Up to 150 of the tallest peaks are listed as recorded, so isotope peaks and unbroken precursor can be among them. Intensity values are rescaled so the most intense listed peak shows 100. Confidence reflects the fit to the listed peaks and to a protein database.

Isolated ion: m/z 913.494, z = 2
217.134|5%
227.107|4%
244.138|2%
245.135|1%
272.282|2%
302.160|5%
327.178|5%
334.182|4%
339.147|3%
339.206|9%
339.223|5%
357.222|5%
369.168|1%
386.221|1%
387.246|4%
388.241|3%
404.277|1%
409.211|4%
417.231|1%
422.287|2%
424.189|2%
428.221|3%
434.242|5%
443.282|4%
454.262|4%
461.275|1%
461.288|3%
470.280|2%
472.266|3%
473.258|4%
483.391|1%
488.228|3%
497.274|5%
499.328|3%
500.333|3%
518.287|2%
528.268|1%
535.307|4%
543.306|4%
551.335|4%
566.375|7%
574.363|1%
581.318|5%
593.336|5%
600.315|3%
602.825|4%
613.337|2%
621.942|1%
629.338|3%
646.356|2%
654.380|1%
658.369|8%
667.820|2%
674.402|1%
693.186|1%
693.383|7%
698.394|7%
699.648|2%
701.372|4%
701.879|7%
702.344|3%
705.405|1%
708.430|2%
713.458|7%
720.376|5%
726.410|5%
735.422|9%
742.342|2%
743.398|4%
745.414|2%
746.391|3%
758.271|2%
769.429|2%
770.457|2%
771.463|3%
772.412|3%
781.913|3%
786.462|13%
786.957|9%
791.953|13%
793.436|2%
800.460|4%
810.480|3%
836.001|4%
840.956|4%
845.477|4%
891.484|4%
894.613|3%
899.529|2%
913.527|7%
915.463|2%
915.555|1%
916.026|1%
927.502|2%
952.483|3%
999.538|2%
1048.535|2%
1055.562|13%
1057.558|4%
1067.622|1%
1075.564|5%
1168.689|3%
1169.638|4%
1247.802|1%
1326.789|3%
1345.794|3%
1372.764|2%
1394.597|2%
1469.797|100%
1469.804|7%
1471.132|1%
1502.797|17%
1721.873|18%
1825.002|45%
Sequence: [Carbamidomethyl]-VSIPFGIGAGTAFEFKK [moderate]
Measured neutral mass: 1824.973 Da
Peak annotations:
- 1469.797: y14
- 1055.562: y10
- 791.953: y15++
- 339.206: b3-H2O
- 658.369: b6
- 698.394: y5
- 357.222: b3
- 454.262: b4
- 422.287: y3
- 613.337: y12++
- 927.502: y8
- 769.429: y6
- 424.189: internal FEF

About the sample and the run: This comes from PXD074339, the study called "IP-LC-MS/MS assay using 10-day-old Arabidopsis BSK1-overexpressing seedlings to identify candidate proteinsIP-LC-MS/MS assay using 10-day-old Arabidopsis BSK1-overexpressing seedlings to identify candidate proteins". Organism: Arabidopsis thaliana. Recorded for this sample: material: seedlings; time: 10 days; extract: anti-GFP immunoprecipitation. The enzyme used for digestion was trypsin. Instrument = timsTOF Pro; fragmentation = CID.